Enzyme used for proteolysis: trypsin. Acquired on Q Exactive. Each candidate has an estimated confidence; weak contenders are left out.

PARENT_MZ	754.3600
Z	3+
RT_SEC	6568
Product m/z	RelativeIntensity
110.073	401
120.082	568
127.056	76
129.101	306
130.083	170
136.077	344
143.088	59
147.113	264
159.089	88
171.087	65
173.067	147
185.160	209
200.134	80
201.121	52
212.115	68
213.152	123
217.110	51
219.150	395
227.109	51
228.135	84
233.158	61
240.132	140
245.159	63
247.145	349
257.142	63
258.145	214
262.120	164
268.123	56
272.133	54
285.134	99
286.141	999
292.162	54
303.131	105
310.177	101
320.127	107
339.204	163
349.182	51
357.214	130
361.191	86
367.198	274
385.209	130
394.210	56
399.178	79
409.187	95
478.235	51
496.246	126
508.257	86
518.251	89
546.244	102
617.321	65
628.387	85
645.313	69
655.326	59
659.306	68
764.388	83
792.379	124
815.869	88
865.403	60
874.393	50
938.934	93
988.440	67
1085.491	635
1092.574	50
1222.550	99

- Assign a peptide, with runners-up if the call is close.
  GDLVFVFNFHPNNTYEGYK
Estimated confidence: 99%

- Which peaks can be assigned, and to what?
  286.141	b3
1085.491	y9
120.082	imm. F
110.073	imm. H
219.150	int VF-28
247.145	int VF
136.077	imm. Y
129.101	y1-18
367.198	y3
147.113	y1
258.145	a3
262.120	int FN
357.214	a4
385.209	b4
546.244	int FNFH
310.177	y2
1222.550	y10
285.134	int FH
409.187	int FNF
938.934	y15^2
815.869	y13^2
508.257	int FVFN
399.178	int NFH
659.306	y5
988.440	y8
257.142	int FH-28
865.403	y14^2
394.210	int FVF
478.235	y4-18
874.393	y7

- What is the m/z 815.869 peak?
  m/z 815.869 is due to y13^2, that is, the last 13 residues (FNFHPNNTYEGYK), charge 2+.